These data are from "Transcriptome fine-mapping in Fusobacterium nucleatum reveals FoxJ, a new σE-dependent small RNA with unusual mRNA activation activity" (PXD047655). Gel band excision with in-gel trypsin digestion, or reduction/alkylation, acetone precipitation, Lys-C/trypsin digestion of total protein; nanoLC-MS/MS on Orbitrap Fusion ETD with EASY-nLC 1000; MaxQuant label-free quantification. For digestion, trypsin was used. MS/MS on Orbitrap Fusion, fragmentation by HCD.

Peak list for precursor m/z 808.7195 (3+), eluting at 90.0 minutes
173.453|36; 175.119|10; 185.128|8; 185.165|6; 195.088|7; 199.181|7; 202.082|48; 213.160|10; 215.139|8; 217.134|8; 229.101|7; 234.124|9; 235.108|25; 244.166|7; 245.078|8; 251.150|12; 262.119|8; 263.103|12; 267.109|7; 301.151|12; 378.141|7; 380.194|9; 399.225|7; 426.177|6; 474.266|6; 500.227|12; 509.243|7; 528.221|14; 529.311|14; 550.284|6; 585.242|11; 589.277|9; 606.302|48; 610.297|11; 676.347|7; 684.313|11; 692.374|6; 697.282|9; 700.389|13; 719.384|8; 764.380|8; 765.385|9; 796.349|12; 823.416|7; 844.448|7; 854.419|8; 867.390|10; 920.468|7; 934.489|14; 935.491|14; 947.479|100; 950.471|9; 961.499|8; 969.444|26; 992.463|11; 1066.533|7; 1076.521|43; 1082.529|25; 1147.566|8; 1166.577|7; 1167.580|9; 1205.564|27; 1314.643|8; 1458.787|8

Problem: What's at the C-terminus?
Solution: It is arginine (R).

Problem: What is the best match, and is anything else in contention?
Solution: DFAGHGVGLDLHEEPMIPNYGR
Estimated confidence: confident, 99%

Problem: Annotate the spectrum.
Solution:
- 175.12: y1
- 195.09: internal GH
- 229.10: internal PM
- 235.11: a2
- 251.15: internal LH
- 263.10: b2
- 267.11: internal HE
- 380.19: internal LHE
- 399.23: internal GLDL
- 500.23: a5
- 509.24: y4
- 528.22: b5
- 585.24: b6
- 589.28: y5-17
- 606.30: y5
- 610.30: b12(2+)
- 684.31: b7
- 719.38: y6
- 854.42: b9
- 947.48: y8
- 969.44: b10
- 1076.52: y9
- 1082.53: b11
- 1205.56: y10
Likely also present: SNVFTMGIDVGSTASK, charge 2, m/z 807.40; its peaks: b2 202.08, b3 301.15, y6 550.28, y8 764.38, y10 934.49, y12 1166.58